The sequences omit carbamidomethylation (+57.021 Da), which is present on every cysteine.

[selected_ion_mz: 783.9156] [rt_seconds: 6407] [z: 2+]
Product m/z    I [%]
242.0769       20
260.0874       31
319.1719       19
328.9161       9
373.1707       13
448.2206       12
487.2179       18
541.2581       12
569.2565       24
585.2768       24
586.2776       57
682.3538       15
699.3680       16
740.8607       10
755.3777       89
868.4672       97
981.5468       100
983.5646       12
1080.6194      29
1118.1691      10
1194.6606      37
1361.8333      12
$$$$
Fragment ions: y9 (981.5468), y8 (868.4672), y7 (755.3777), b6 (586.2776), y11 (1194.6606), b3 (260.0874), y10 (1080.6194), b6-NH3 (569.2565), y5 (585.2768), b3-H2O (242.0769), y3 (319.1719), b5 (487.2179), b7 (699.3680), b7-NH3 (682.3538), b4 (373.1707), y4 (448.2206)
Matches: {"DSGLNVIIGLHEGSR": 0.99}
Formula: C66H111N21O23; Calculated mass: 1565.8162 Da; Precursor mass error: +0.3 ppm; Intensity explained: 90%; Bonds covered: 9 of 14; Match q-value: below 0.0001; Source protein: Ketol-acid reductoisomerase (NADP(+)) (ilvC, O67289); Residues: 38-52; Species: Aquifex aeolicus; Neutral mass: 1565.817 Da; Residues whose order the peaks leave open: D1-G3, G9-L10, G13-R15

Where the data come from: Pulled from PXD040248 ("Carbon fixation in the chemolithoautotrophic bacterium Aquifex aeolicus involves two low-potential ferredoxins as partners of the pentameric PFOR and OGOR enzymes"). Organism: Aquifex aeolicus. Sample conditions: strain: VF5; material: cells; medium: SME mineral medium with H2/CO2 and thiosulfate; time: late exponential phase; extract: soluble fraction. Protease for the digest: trypsin. Spectra were recorded on Q Exactive using HCD fragmentation.